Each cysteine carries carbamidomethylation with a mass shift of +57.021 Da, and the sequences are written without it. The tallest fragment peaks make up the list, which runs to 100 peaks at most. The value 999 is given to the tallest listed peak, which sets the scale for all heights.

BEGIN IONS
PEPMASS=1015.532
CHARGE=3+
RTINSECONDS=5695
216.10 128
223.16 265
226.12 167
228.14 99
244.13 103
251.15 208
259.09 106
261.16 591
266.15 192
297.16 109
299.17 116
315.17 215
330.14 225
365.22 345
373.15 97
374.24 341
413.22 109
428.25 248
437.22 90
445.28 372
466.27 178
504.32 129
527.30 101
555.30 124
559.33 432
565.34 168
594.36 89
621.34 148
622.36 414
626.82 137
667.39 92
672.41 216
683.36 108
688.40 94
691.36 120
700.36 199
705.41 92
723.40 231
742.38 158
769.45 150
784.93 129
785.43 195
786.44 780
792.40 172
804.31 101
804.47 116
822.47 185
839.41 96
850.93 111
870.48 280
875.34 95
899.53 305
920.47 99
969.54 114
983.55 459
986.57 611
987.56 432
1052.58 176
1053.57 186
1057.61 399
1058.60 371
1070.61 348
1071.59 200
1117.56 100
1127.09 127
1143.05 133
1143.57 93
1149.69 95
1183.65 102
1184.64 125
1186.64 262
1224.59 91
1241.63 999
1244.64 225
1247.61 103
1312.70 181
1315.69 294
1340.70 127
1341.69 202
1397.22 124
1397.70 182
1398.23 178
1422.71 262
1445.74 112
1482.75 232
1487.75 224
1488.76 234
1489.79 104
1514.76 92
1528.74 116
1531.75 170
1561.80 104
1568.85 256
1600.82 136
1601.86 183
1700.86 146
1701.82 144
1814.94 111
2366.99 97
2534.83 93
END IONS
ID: TVPPAVTGVTFLSGGQSEEEASINLNAINK isolated at M+1
Assignment confidence: highly likely, 85%
Mods: none
Formula: C132H215N35O47
Cleavages seen: 16 of 29
Order not fixed by the main ion series: T1-A5, T7-G8, T10-Q16, S17-E18, N29-K30
Interpreted peaks:
261.16,y2
374.24,y3
445.28,y4
559.33,y5
672.41,y6
786.44,y7
899.53,y8
986.57,y9
1057.61,y10
1186.64,y11
1315.69,y12
1531.75,y14
466.27,b5
565.34,b6
723.40,b8
822.47,b9
244.13,y2-NH3
428.25,y4-NH3
969.54,y9-NH3
1514.76,y14-NH3
705.41,b8-H2O
804.47,b9-H2O
1052.58,b11-H2O
266.15,internal PPA
297.16,internal SIN-H2O
299.17,internal LNA
315.17,internal SIN
330.14,internal SGGQ
365.22,internal VPPA
413.22,internal NLNA

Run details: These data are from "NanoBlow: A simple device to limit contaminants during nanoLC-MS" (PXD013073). The sample was taken from Mus musculus. The sample: material: brain tryptic digest; dose: 100 ng peptide injected. The protease here was trypsin. Note that the data were acquired on Q Exactive with HCD fragmentation.